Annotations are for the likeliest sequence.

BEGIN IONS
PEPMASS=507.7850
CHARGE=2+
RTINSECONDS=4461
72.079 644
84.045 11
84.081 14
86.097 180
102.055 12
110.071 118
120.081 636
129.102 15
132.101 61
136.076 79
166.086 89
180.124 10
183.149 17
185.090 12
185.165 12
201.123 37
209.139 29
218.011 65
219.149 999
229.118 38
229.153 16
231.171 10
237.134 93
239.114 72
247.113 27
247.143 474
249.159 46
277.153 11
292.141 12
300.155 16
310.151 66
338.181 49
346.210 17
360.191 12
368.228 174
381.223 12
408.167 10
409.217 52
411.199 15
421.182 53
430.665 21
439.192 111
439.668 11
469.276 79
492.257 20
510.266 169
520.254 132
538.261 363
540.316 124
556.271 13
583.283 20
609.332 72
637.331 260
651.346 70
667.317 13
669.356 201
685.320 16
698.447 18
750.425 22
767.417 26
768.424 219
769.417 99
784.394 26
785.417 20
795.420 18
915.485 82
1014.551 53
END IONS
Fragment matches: 132.101 = y1 +L; 231.171 = y2 +V; 368.228 = y3 +H; 469.276 = y4 +T; 540.316 = y5 +A; 669.356 = y6 +E; 768.424 = y7 +V; 915.485 = y8 +F; 247.143 = b2 +VF; 346.210 = b3 +V; 784.394 = b7; 651.346 = y6-H2O; 219.149 = a2; 201.123 = VE-CO internal; 209.139 = HV-CO internal; 229.118 = VE internal; 237.134 = HV internal; 239.114 = TH internal; 292.141 = ATH-H2O internal; 300.155 = VEA internal; 310.151 = ATH internal; 338.181 = THV internal; 409.217 = ATHV internal; 439.192 = EATH internal; 72.079 = imm V; 84.045 = imm E-H2O; 86.097 = imm L/I; 102.055 = imm E; 110.071 = imm H; 120.081 = imm F
Candidate: VFVEATHVL - secure, 99%
Formula: C48H75N11O13; Calculated mass: 1013.5546 Da; Share of listed intensity explained: 71%; Backbone bonds with an ion: 8 of 8; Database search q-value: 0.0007; Source protein: Cell division cycle protein 23 homolog (CDC23, Q9UJX2); Location: 191-199; Taxon: Homo sapiens; Order not fixed by the main ion series: none

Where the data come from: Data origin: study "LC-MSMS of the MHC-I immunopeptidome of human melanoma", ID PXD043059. Sample from Homo sapiens. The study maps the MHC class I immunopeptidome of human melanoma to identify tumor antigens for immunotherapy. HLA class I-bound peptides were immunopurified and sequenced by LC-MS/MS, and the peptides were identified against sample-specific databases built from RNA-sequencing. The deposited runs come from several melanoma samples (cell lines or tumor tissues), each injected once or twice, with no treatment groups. There was no protease digestion in this experiment. Which instrument? orbitrap.